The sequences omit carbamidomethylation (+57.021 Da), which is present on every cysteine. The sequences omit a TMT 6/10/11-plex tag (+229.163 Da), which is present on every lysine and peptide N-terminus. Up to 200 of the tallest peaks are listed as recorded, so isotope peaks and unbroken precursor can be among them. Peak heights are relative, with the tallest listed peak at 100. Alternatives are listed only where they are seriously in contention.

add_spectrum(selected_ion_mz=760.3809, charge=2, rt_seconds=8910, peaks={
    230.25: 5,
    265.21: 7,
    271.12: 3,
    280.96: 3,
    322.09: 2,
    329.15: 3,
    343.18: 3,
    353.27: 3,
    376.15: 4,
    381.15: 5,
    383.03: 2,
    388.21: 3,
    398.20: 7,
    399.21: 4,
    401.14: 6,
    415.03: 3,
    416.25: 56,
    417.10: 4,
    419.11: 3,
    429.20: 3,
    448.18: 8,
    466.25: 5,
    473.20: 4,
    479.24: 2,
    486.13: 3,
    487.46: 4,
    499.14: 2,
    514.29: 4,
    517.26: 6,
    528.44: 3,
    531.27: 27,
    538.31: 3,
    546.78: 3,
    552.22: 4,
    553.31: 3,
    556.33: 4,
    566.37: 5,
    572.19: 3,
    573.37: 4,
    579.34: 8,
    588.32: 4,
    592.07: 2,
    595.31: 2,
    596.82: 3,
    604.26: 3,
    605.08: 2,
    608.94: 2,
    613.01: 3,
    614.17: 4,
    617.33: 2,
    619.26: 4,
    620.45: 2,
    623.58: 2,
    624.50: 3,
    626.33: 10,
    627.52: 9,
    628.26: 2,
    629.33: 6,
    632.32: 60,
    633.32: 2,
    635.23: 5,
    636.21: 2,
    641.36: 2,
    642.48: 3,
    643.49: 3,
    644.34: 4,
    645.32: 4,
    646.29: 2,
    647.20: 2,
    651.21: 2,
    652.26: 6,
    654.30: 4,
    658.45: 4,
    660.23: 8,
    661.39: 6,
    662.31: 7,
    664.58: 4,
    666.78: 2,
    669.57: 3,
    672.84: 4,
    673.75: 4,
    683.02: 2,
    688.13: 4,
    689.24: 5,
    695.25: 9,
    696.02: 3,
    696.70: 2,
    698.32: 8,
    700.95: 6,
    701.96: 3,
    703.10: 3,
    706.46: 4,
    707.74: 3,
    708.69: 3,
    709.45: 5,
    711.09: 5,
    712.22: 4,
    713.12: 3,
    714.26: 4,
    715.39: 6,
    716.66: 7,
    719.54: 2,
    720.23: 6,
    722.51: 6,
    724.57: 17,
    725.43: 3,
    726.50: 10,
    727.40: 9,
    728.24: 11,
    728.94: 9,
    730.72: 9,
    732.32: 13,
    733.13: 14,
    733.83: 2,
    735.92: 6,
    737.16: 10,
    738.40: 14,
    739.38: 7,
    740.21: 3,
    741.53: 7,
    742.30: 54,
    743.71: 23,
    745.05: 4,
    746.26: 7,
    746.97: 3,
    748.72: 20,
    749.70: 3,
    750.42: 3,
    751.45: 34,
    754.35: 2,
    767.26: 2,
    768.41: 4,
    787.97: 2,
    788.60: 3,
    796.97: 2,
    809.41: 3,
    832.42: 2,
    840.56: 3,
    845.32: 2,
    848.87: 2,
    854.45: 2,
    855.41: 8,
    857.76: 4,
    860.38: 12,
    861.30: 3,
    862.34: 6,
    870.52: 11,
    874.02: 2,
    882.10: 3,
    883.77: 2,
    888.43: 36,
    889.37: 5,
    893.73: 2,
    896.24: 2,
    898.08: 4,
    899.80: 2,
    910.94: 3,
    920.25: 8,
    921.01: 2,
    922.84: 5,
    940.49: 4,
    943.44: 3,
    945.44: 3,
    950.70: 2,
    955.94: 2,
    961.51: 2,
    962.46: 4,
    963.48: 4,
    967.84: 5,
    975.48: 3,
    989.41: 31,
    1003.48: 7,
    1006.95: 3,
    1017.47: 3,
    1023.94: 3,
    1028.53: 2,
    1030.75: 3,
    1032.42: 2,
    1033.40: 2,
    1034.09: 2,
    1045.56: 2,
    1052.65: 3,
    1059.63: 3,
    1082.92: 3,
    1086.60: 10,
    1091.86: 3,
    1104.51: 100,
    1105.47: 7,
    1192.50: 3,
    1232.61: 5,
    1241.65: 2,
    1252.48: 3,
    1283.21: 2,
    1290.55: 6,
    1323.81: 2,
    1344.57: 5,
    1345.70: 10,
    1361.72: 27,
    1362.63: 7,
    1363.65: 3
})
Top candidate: WTDEVEDQLR
Match confidence: secure
Also possible: -
PTMs: only the fixed ones
Elemental formula: C63[13C]4H103N16[15N]O23
Calculated monoisotopic mass: 1518.7517 Da
Share of listed intensity explained: 34%
Bonds covered: 7 of 9
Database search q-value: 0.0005
Protein match: Ribonuclease inhibitor (Rnh1, P29315)
Protein's organism: Rattus norvegicus
Neutral mass: 1518.747 Da
Specificity: one end was not made by the enzyme
Fragment annotation:
388.21 a(1)+
416.25 y(3)+ or b(1)+
517.26 b(2)+
531.27 y(4)+
632.32 b(3)+
633.32 b(3)+ isotope
660.23 y(5)+
751.45 prec-H2O++
860.38 b(5)+
861.30 b(5)+ isotope
870.52 y(7)-H2O+
888.43 y(7)+
889.37 y(7)+ isotope
989.41 b(6)+
1003.48 y(8)+
1086.60 b(7)-H2O+ or y(9)-H2O+
1104.51 y(9)+
1105.47 y(9)+ isotope
1232.61 b(8)+
1345.70 b(9)+

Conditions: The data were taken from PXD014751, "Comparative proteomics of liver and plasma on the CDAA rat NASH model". The sample material stems from Rattus norvegicus. Sample details: strain: Han Wistar (RjHan:WI); time: 12 weeks on diet; diet: CDAA and CSAA animals mixed in one TMT plex. Cleavage enzyme: trypsin. Mass spectrometer: Orbitrap Fusion Lumos. Fragmentation method: CID. MS2 resolution: low (0.5 m/z tolerance).